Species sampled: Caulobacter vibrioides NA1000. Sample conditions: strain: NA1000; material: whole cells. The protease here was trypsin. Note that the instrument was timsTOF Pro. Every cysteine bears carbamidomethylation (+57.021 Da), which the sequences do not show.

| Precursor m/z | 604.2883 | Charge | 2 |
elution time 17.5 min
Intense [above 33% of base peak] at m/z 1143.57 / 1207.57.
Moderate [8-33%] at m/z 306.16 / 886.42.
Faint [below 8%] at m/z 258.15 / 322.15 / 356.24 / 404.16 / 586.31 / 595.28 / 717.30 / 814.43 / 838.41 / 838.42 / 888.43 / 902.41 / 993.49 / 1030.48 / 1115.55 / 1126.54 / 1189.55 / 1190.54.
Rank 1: RGM[+15.9949]IQGQDMR
Reliability: tentative
Next best: RGMIQGQDM[+15.9949]R - doubtful
Matched peaks for the leading candidate:
m/z 306.16: y2
m/z 902.41: b8
m/z 404.16: y3-17
m/z 717.30: y6-17
m/z 838.42: b8-64
m/z 595.28: precursor-18(2+)
m/z 1207.57: precursor